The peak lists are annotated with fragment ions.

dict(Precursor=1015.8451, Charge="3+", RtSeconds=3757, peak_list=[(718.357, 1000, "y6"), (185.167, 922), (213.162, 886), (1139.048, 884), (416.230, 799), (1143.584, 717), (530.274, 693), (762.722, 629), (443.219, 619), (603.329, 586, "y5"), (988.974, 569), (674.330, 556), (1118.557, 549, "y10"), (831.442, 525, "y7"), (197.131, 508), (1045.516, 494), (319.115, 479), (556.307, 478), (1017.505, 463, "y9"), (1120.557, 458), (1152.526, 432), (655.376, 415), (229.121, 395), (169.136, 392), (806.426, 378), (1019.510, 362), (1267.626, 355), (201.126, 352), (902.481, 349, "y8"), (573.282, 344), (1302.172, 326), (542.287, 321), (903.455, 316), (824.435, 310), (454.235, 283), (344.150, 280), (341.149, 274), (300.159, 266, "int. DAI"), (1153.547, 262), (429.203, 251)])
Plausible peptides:
1) FEELENTQPGKGNEIQLTDAIDSLNNR | 0.60

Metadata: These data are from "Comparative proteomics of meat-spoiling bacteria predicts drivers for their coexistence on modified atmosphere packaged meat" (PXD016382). Sample details: material: bacterial cells; medium: meat simulation medium; time: exponential growth phase. The protease used was trypsin. Acquisition: HCD on Q Exactive HF-X.